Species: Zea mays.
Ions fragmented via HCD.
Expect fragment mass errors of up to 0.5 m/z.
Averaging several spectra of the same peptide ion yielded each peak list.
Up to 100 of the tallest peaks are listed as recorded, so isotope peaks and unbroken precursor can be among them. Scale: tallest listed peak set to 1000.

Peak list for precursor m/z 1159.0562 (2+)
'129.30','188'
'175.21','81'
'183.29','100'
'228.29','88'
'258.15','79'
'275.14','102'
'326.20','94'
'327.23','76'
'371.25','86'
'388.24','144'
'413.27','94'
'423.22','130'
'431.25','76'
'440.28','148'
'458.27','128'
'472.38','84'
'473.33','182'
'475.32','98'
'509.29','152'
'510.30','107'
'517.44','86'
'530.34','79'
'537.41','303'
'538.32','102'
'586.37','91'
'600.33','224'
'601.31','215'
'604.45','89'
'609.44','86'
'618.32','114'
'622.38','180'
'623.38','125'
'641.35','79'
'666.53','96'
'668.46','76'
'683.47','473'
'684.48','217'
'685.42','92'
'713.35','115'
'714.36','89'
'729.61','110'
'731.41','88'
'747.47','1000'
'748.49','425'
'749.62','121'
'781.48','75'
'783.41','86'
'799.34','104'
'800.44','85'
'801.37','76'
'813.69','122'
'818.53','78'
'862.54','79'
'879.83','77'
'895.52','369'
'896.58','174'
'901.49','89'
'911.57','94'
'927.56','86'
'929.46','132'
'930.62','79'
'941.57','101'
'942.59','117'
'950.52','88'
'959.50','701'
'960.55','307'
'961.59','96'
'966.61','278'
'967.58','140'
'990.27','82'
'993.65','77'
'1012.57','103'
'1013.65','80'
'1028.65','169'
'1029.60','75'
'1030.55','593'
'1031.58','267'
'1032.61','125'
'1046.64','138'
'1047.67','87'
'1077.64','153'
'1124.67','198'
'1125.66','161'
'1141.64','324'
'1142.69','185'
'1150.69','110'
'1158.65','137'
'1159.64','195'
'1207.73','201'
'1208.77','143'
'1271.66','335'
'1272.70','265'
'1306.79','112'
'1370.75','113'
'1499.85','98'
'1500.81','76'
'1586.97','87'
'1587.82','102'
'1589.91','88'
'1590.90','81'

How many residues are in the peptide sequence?
20 residues.

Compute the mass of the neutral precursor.
The expression (m/z − 1.00728) × 2 evaluates to 2316.098 Da.

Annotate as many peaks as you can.
- y3 +M(ox)EK, 423.22
- y4 +N, 537.41
- y6 +PI, 747.47
- y7 +D, 862.54
- y8 +P, 959.50
- y9 +A, 1030.55
- y11 +LQ, 1271.66
- y12 +V, 1370.75
- y13 +E, 1499.85
- y14 +S, 1586.97
- b4, 458.27
- b5 +C(cam), 618.32
- b6 +L, 731.41
- b7 +S, 818.53
- b9 +EV, 1046.64
- y2-H2O, 258.15
- y9-H2O, 1012.57
- b3-H2O, 326.20
- b4-H2O, 440.28
- b5-H2O, 600.33
- b6-H2O, 713.35
- b8-H2O, 929.46
- b10-H2O, 1141.64
- y4 13C, 538.32
- y6 13C, 748.49
- y8 13C, 960.55
- y9-H2O 13C, 1013.65
- y9 13C, 1031.58
- b9 13C, 1047.67
- b10-H2O 13C, 1142.69
- y11 13C, 1272.70
- y13 13C, 1500.81
- y14 13C, 1587.82

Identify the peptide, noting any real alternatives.
1. ETLNC(cam)LSEVLQAPDPINM(ox)EK (99%)

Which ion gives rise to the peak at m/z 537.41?
The peak at m/z 537.41 belongs to y4, i.e. the last 4 residues (NMEK), charge 1+.

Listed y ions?
y3, y4, y6, y7, y8, y9, y11, y12, y13 and y14.

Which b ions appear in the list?
b4, b5, b6, b7 and b9.